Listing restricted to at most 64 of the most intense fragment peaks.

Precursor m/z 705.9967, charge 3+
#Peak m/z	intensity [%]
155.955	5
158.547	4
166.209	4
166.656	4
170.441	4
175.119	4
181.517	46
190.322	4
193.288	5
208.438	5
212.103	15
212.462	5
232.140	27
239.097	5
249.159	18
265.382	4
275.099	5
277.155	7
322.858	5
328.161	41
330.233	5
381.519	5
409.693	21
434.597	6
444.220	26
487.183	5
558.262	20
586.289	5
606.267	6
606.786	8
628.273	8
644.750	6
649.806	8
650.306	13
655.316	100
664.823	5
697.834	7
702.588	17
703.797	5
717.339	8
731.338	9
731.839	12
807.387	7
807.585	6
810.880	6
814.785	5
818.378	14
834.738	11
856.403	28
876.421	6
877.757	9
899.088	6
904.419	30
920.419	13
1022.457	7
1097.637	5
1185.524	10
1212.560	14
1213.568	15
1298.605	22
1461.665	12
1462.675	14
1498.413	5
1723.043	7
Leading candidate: LYDEVHFPPAEYPNPDGR [probable]
Modifications: none | Molecular formula: C97H134N24O30 | Mass error: -0.7 ppm | Matched intensity: 59% | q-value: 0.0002 | Protein: Intraflagellar transport protein 144 (IFT144, A9XPA7) | Location: 46-63 | Protein's organism: Chlamydomonas reinhardtii | Measured neutral mass: 2114.968 Da | Order taken from the database: L1-Y2, D3-F7, P8-E11, P15-D16
Interpreted peaks:
ion	m/z
y(1)	175.119
y(2)	232.140
y(4)	444.220
y(5)	558.262
y(6)	655.316
y(6)(2+)	328.161
y(7)	818.378
y(7)(2+)	409.693
y(11)	1212.560
y(11)(2+)	606.786
y(16)(2+)	920.419
b(2)	277.155
b(7)	904.419
b(11)	1298.605
b(11)(2+)	649.806
b(12)	1461.665
b(12)(2+)	731.338
a(2)	249.159
a(7)	876.421
internal-PN	212.103
b(12)(2+) 13C	731.839
y(11) 13C	1213.568
b(12) 13C	1462.675

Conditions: The sample material stems from Chlamydomonas reinhardtii. The proteins underwent trypsin digestion. The instrument was Orbitrap Eclipse.